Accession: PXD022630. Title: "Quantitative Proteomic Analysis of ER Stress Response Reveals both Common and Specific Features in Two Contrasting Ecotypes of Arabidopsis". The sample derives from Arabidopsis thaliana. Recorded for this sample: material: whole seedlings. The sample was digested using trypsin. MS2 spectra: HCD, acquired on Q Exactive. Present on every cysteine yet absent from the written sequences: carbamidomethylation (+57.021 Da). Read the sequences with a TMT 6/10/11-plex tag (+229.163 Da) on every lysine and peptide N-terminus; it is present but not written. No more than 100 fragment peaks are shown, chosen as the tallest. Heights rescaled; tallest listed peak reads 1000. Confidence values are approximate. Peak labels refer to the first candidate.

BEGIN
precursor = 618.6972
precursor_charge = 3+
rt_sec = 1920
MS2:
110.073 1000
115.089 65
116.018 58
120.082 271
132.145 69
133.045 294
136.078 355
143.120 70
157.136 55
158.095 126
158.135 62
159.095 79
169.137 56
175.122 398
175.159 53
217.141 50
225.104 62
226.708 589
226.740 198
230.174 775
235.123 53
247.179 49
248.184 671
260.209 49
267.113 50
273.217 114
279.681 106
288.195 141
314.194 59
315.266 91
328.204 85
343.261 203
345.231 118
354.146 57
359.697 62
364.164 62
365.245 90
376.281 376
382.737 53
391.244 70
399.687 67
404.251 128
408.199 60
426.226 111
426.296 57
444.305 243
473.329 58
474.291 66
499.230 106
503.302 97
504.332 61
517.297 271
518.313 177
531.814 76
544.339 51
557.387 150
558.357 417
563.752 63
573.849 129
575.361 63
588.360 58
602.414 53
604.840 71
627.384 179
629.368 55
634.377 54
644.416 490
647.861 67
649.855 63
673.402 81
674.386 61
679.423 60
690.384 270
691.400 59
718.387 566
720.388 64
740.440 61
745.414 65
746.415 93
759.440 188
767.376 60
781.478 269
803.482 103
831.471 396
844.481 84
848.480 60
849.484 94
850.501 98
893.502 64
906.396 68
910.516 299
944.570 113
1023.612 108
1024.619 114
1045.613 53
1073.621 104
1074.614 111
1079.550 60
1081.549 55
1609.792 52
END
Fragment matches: y1 at 175.122, y3 at 345.231, y5 at 557.387, y6 at 644.416, y7 at 781.478, y7++ at 391.244, y8 at 910.516, y9 at 1023.612, b1 at 343.261, b2 at 444.305, b3 at 558.357, b4 at 718.387, b5 at 831.471, b6 at 944.570, b7 at 1073.621, y1-NH3 at 158.095, y3-NH3 at 328.204, y6-NH3 at 627.384, y6-NH3++ at 314.194, y7-NH3++ at 382.737, y8-NH3 at 893.502, y9-H2O++ at 503.302, b2-H2O at 426.296, b11-H2O++ at 746.415, a1 at 315.266, a4 at 690.384, a5 at 803.482, a7 at 1045.613, int HS at 225.104, int EH at 267.113, int EHS at 354.146, H immonium at 110.073, C(cam) immonium at 133.045, intact tag at 230.174, y9 M+1 at 1024.619, b7 M+1 at 1074.614
Rank 1: LTNCLIEHSIVGIR [high, 99%]
Elemental formula: C78[13C]4H141N22[15N]O23S
Bond coverage: 11 of 13
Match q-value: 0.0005
Precursor neutral mass: 1853.070 Da
Termini: one end was not made by the enzyme
Residues the ladder does not order: I10-V11, G12-I13